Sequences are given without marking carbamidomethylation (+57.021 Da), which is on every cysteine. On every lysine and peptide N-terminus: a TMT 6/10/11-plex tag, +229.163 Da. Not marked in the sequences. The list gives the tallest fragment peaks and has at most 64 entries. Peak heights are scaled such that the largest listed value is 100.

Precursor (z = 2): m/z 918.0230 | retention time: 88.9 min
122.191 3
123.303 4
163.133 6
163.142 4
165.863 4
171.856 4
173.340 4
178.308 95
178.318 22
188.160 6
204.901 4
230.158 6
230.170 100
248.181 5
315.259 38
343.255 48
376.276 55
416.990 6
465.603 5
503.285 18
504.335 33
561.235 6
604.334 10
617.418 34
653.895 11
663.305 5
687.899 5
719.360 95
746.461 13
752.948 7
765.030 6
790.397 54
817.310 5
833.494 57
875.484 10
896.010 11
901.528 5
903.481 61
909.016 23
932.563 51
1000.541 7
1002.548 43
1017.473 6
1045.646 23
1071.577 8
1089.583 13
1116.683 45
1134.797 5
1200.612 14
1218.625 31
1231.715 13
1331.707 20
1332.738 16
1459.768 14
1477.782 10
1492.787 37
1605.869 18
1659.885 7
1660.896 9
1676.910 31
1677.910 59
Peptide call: ICTDAIVSELQK
Probability: 99%
Modifications: only the fixed ones
Elemental formula: C74[13C]8H141N17[15N]2O25S
Intensity explained: 70%
Species: Arabidopsis thaliana
Precursor neutral mass: 1834.031 Da
Fragment ions: 230.170 cleaved tag; 315.259 a1; 343.255 b1; 376.276 y1; 503.285 b2; 504.335 y2; 604.334 b3; 617.418 y3; 719.360 b4; 746.461 y4; 790.397 b5; 833.494 y5; 875.484 a6; 903.481 b6; 909.016 precursor-H2O++; 932.563 y6; 1002.548 b7; 1045.646 y7; 1071.577 b8-H2O; 1089.583 b8; 1116.683 y8; 1200.612 b9-H2O; 1218.625 b9; 1231.715 y9; 1331.707 b10; 1459.768 b11; 1492.787 y11

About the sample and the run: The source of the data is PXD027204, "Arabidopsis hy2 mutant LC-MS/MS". The biological source of the sample is Arabidopsis thaliana. The sample: strain: Col-4; material: seedlings; genotype: wild type; medium: half-strength Murashige and Skoog, 1% sucrose, agar; fraction: 5. Digest: trypsin. The instrument in this experiment was Orbitrap Fusion Lumos; ions were fragmented by HCD.